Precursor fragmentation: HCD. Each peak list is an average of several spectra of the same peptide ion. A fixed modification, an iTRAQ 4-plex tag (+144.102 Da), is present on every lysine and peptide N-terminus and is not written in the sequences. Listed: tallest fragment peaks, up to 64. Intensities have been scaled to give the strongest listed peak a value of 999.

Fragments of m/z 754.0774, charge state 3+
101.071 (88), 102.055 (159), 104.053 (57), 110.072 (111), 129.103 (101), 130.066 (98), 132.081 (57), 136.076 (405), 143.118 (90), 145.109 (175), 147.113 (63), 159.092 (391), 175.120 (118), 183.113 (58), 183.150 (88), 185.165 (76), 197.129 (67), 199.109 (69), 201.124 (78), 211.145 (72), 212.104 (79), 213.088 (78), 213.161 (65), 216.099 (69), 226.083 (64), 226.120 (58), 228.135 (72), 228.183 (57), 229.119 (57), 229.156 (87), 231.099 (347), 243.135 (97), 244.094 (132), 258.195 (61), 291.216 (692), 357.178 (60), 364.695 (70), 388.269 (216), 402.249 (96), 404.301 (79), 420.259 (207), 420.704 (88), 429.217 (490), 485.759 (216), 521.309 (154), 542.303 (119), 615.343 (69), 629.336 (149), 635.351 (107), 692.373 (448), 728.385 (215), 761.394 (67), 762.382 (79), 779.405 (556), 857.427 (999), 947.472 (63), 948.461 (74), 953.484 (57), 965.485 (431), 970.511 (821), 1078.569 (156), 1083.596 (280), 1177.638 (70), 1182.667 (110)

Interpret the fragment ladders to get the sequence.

The neutral mass of the precursor (m/z 754.0774, 3+) is 2259.210 Da.

y series | from C-terminus | start H2O + H+ (19.018):
y1 291.216: +272.198 = K(+144.10)
y2 420.259: +129.043 = E
y3 521.309: +101.050 = T
y4 635.351: +114.042 = N
y5 692.373: +57.022 = G
y6 779.405: +87.032 = S
y7 965.485: +186.080 = W
y8 1078.569: +113.084 = L/I
y9 1177.638: +99.069 = V
Mass difference, last y ion to MH+: 1082.58 = an unresolved gap

b ions: N-terminus first, starting mass one proton (1.007):
b ion 728.385: +727.378 = an unresolved gap
b ion 857.427: +129.042 = E
b ion 970.511: +113.084 = L/I
b ion 1083.596: +113.085 = L/I
b ion 1182.667: +99.071 = V

The steps fix <727.378>ELLVLWSGNTEK, where a mass stands for residues that they leave open. I and L are not distinguished.

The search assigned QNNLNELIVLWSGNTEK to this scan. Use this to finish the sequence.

727.378 = [+144.1021]-QNNLN (calculated 727.373)
Calculated mass 2259.210 Da; observed 2259.210 Da.

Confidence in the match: confident
Peak assignments:
  857.427 b6
  970.511 b7
  291.216 y1
  779.405 y6
  692.373 y5
  965.485 y7
  159.092 immonium W
  231.099 internal TE
  1083.596 b8
  728.385 b5
  420.259 y2
  145.109 cleaved tag
  102.055 immonium E
  1078.569 y8
  521.309 y3
  244.094 internal NE
  1182.667 b9
  635.351 y4
  243.135 internal EL
  402.249 y2-H2O
  101.071 immonium Q
  762.382 y6-NH3
  213.088 internal TE-H2O
  185.165 internal IV-CO
  948.461 y7-NH3
  228.135 internal NL
  1177.638 y9
  216.099 internal NT
  761.394 y6-H2O
  213.161 internal IV
  226.083 internal NE-H2O
  947.472 y7-H2O
  357.178 internal LNE
  953.484 b7-NH3